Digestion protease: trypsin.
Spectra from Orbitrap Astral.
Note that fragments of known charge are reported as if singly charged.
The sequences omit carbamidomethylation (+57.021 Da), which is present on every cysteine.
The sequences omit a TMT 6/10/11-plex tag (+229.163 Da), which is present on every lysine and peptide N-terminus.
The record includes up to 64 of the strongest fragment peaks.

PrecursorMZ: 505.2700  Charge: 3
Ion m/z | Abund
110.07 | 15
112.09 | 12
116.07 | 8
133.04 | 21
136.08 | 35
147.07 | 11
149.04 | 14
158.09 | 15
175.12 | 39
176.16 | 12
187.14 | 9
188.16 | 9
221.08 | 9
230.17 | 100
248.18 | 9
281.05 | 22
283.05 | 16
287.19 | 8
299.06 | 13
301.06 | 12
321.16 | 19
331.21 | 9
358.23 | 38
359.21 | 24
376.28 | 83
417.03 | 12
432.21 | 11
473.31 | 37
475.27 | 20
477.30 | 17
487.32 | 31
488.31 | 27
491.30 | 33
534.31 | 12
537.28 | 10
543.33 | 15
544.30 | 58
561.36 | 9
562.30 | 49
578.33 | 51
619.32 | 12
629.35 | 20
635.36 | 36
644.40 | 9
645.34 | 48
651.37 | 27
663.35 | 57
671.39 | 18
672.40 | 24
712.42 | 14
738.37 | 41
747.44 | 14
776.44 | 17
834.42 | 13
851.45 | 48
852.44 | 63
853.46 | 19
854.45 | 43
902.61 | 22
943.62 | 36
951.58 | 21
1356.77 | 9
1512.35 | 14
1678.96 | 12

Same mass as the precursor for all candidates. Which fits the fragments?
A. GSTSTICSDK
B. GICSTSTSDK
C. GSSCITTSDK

Result: A, GSTSTICSDK. Number of matched b and y ions: 10 for A, 4 for B and 4 for C.

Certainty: 0.99
Interpreted peaks: 376.28 y1; 491.30 y2; 578.33 y3; 738.37 y4; 851.45 y5; 287.19 b1; 475.27 b3; 562.30 b4; 663.35 b5; 776.44 b6; 834.42 y5-17; 645.34 b5-18; 534.31 a4; 635.36 a5; 133.04 imm. C(cam); 230.17 cleaved tag